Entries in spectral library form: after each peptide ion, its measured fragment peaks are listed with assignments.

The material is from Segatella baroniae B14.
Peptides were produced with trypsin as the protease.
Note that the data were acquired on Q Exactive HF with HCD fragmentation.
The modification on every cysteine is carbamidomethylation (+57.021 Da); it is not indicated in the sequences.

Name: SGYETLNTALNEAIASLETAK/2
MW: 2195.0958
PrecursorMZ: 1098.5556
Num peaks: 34
209.3479 12
284.1233 11
290.1133 12 b(3)-H2O+
293.1146 12 internal-YE
301.2008 23
301.2401 21
319.1968 21 y(3)+
392.7489 12
430.2303 17 y(4)-H2O+
448.2385 25 y(4)+
520.2015 43 b(5)-H2O+
538.2106 22 b(5)+
561.3237 35 y(5)+
606.2632 12
633.2890 32 b(6)-H2O+
648.3574 57 y(6)+
652.3126 13
719.3976 76 y(7)+
730.2900 14
832.4852 24 y(8)+
903.5139 41 y(9)+
920.3865 24 b(9)-NH3+
1032.5488 25 y(10)+
1082.9805 14
1146.6008 78 y(11)+
1147.5881 33
1259.6798 78 y(12)+
1330.7167 94 y(13)+
1431.7513 75 y(14)+
1432.7782 34
1527.7858 22 y(15)-H2O+
1545.8129 100 y(15)+
1658.8860 43 y(16)+
1759.9655 15 y(17)+
Conf.: 99%